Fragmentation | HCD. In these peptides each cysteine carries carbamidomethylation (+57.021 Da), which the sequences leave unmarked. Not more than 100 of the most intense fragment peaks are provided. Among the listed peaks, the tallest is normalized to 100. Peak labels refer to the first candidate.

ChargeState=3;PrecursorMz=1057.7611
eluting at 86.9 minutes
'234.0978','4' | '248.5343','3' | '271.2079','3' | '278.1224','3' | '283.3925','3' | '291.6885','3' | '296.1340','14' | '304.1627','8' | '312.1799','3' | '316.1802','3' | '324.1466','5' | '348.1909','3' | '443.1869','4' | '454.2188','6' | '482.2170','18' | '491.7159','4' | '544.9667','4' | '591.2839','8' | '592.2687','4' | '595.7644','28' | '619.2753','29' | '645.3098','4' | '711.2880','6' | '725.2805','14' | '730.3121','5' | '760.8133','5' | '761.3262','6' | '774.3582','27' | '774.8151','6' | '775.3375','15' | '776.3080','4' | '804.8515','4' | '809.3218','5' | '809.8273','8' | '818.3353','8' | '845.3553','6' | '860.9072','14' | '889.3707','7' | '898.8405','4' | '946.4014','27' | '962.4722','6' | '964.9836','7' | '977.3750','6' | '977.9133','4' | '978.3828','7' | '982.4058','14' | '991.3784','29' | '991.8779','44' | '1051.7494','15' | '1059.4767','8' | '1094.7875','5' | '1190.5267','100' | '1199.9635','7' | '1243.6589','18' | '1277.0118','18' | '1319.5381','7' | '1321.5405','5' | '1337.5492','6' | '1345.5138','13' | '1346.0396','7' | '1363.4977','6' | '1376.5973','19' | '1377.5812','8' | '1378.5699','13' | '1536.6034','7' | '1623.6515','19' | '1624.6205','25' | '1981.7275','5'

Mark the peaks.
304.1627 -> y2, 645.3098 -> y5, 774.3582 -> y6, 889.3707 -> y7, 946.4014 -> y8, 1190.5267 -> y10, 595.7644 -> y10^2+, 1376.5973 -> y12, 1536.6034 -> y13, 1623.6515 -> y14, 1277.0118 -> y21^2+, 1345.5138 -> y22^2+, 296.1340 -> b3, 482.2170 -> b4, 619.2753 -> b5, 845.3553 -> b7, 491.7159 -> b8^2+, 725.2805 -> b11^2+, 774.8151 -> b12^2+, 818.3353 -> b13^2+, 1981.7275 -> b16, 991.3784 -> b16^2+, 278.1224 -> b3-H2O, 809.3218 -> b13-H2O^2+, 454.2188 -> a4, 1051.7494 -> prec-H2O^3+, 324.1466 -> internal-HW, 809.8273 -> b13-H2O^2+ 13C, 991.8779 -> b16^2+ 13C

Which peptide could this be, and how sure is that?
GTHWHPEHFCCVSCGEPFGDEGFHER (confidence 0.99)

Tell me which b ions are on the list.
b3, b4, b5, b7, b8, b11, b12, b13 and b16.

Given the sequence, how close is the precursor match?
By calculation the m/z is 1057.7608, which means an error of +0.3 ppm.